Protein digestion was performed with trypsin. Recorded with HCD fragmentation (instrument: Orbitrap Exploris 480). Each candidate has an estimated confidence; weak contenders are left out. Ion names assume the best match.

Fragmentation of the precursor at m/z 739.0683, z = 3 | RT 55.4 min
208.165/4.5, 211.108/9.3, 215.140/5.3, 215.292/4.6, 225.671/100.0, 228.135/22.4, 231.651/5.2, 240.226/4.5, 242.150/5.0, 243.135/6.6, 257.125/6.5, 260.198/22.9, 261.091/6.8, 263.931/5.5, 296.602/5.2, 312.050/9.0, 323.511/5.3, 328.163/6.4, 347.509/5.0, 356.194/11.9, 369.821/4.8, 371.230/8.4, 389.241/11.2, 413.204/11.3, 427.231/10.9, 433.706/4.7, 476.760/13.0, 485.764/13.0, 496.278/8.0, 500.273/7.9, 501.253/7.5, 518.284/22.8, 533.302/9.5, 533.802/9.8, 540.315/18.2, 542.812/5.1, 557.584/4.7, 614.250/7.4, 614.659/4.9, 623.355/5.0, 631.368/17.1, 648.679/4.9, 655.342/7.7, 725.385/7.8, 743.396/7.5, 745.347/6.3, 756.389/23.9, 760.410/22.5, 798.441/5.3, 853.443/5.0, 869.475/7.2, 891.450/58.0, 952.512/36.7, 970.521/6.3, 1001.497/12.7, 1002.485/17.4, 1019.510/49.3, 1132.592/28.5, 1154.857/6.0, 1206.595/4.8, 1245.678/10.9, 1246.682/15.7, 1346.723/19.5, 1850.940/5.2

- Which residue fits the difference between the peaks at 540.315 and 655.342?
  Observed difference: 115.027. Matching residue: aspartate (D). Residue mass: 115.027.

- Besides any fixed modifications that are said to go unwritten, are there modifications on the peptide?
  No modification to report.

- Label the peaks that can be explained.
    260.198 y2 +LK
  389.241 y3 +E
  518.284 y4 +E
  631.368 y5 +I
  760.410 y6 +E
  891.450 y7 +M
  1019.510 y8 +Q
  1132.592 y9 +L
  1245.678 y10 +L
  1346.723 y11 +T
  228.135 b2 +VQ
  356.194 b3 +Q
  427.231 b4 +A
  540.315 b5 +I
  655.342 b6 +D
  756.389 b7 +T
  869.475 b8 +I
  970.521 b9 +T
  371.230 y3-18
  500.273 y4-18
  501.253 y4-17
  1001.497 y8-18
  1002.485 y8-17
  211.108 b2-17
  952.512 b9-18
  215.140 TI internal
  242.150 LQ internal
  243.135 EI internal
  257.125 QQ internal
  261.091 ME internal
  328.163 QQA internal
  1246.682 y10+i

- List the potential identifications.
  VQQAIDTITLLQMEIEELK - 99%

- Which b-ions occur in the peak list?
  b2, b3, b4, b5, b6, b7, b8 and b9.

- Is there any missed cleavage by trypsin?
  No missed sites.

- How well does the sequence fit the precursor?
  theoretical_mz=739.0679; error=+0.6 ppm.

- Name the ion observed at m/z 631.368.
  The peak at m/z 631.368 comes from y5, that is, the last 5 residues (IEELK), charge 1+.